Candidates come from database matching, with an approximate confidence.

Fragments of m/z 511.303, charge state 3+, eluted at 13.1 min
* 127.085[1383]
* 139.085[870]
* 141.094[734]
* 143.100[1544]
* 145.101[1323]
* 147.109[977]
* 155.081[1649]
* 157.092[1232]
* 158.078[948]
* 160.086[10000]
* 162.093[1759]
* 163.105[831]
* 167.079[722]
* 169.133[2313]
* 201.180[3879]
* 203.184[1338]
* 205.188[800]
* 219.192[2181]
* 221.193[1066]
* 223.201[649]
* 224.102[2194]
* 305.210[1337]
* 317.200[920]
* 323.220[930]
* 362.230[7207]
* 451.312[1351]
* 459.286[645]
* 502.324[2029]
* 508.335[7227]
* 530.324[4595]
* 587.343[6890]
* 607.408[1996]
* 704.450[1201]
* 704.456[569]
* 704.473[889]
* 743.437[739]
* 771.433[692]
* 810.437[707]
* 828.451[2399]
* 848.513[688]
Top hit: (itraq8)-GPAGPSGPVGK(itraq8) (near certain)
PTMs: an iTRAQ 8-plex tag on the N-terminus and an iTRAQ 8-plex tag on K11 | Elemental formula: C54[13C]14H114N18[15N]2O19 | Calculated monoisotopic mass: 1530.8980 Da | Intensity explained: 52% | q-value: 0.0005 | Protein's organism: Mus musculus | Precursor neutral mass: 1530.887 Da | Stretches of unproven order: none
Fragment ions:
* 127.085[1383] internal-GP-CO
* 139.085[870] none
* 141.094[734] none
* 143.100[1544] none
* 145.101[1323] none
* 147.109[977] none
* 155.081[1649] internal-GP
* 157.092[1232] none
* 158.078[948] none
* 160.086[10000] none
* 162.093[1759] none
* 163.105[831] none
* 167.079[722] none
* 169.133[2313] none
* 201.180[3879] none
* 203.184[1338] none
* 205.188[800] none
* 219.192[2181] none
* 221.193[1066] none
* 223.201[649] none
* 224.102[2194] none
* 305.210[1337] tag ion
* 317.200[920] none
* 323.220[930] none
* 362.230[7207] b1
* 451.312[1351] y1
* 459.286[645] b2
* 502.324[2029] a3
* 508.335[7227] y2
* 530.324[4595] b3
* 587.343[6890] b4
* 607.408[1996] y3
* 704.450[1201] none
* 704.456[569] y4
* 704.473[889] none
* 743.437[739] a6
* 771.433[692] b6
* 810.437[707] b7-H2O
* 828.451[2399] b7
* 848.513[688] y6

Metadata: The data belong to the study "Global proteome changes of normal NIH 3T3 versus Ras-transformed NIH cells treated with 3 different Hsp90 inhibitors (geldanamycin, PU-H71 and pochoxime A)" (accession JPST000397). The sample originates from Mus musculus. Sample conditions: material: cultured fibroblast cells; time: 24 h treatment; medium: DMEM with 10% fetal bovine serum; mixed in run: normal NIH-3T3 and Ras-transformed NIH-3T3 cells treated with vehicle (DMSO), geldanamycin, PU-H71 or pochoxime A. Protease: trypsin. Measurements were performed with TripleTOF 5600 as the instrument.